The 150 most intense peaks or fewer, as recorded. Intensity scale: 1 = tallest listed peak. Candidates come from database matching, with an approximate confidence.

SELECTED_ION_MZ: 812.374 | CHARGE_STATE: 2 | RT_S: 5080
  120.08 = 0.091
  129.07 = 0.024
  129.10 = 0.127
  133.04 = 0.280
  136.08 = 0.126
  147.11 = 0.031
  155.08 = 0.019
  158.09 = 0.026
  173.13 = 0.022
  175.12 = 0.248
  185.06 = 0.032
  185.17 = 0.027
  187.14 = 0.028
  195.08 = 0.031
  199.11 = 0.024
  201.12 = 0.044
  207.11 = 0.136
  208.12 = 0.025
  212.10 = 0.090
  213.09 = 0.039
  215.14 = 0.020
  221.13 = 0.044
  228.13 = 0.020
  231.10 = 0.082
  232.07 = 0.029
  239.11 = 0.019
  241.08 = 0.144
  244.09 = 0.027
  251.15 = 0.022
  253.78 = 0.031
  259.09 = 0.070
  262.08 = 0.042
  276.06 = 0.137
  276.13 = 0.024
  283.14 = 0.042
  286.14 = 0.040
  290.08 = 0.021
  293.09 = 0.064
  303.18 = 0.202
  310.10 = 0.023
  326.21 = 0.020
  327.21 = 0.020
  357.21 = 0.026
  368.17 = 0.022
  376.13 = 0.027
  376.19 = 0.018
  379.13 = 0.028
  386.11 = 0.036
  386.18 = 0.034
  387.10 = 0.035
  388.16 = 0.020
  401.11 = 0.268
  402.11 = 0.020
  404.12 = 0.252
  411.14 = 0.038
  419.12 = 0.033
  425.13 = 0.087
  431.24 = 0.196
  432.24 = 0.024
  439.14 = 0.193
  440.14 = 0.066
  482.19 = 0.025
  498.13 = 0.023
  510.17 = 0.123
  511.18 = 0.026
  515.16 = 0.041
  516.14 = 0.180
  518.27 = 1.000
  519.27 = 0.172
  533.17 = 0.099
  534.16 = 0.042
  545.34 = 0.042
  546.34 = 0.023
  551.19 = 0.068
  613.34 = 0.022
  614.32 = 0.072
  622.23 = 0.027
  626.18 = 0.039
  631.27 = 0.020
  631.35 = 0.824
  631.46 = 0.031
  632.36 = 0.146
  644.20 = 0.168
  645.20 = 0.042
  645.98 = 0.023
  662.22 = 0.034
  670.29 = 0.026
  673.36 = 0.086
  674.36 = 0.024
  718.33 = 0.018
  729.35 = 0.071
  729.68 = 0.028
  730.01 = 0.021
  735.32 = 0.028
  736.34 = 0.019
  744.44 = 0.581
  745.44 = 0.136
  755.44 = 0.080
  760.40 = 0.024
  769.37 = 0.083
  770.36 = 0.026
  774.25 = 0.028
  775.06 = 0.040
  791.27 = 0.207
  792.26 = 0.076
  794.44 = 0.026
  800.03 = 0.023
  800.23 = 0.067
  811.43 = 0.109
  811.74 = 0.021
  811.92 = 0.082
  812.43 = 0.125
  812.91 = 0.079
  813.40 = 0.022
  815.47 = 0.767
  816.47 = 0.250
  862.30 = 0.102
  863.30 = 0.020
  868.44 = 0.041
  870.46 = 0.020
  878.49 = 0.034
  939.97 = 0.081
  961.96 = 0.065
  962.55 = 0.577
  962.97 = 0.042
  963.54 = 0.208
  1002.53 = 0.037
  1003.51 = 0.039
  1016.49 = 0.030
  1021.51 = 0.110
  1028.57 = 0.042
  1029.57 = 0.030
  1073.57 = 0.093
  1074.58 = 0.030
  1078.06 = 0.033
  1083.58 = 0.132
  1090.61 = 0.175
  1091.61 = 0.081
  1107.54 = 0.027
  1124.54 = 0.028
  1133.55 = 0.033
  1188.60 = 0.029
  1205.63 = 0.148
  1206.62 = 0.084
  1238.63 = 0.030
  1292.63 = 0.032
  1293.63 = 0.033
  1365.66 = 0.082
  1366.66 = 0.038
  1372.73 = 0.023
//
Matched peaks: 518.27 = y4+ | 631.35 = y5+ | 815.47 = y7+ | 744.44 = y6+ | 962.55 = y8+ | 133.04 = imm(C(cam)) | 401.11 = b3-H2O+ | 404.12 = C(+57.02)DQ internal | 816.47 = y7+ iso1 | 175.12 = y1+ | 963.54 = y8+ iso1 | 791.27 = b6-H2O+ | 303.18 = y2+ | 431.24 = y3+ | 516.14 = b4-H2O+ | 1090.61 = y9+ | 519.27 = y4+ iso1 | 644.20 = b5-H2O+ | 1205.63 = y10+ | 632.36 = y5+ iso1 | 241.08 = b2-H2O+ | 276.06 = C(+57.02)D internal | 745.44 = y6+ iso1 | 862.30 = b7-H2O+ | 533.17 = EC(+57.02)DQ internal | 1073.57 = y9-NH3+ | 120.08 = imm(F) | 1365.66 = y11+ | 231.10 = a2+ | 1091.61 = y9+ iso1 | 792.26 = b6-NH3+ | 614.32 = y5-NH3+ | 259.09 = b2+ | 201.12 = LS internal | 262.08 = EC(+57.02)-CO internal | 1366.66 = y11+ iso1 | 419.12 = b3+ | 1074.58 = y9-NH3+ iso1 | 1188.60 = y10-NH3+ | 244.09 = DQ internal | 158.09 = y1-NH3+ | 276.13 = QF internal | 432.24 = y3+ iso1 | 173.13 = LS-CO internal | 613.34 = y5-H2O+ | 290.08 = EC(+57.02) internal | 863.30 = b7-H2O+ iso1 | 402.11 = b3-H2O+ iso1
Rank 1: EEC(+57.02)DQFALLSQQR - almost certain
Matched intensity: 65% | Cleavages seen: 11 of 12 | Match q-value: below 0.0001

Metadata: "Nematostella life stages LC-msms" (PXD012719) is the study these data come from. Species: Nematostella vectensis. Enzyme used for proteolysis: trypsin. MS instrument: Q Exactive | fragmentation: HCD.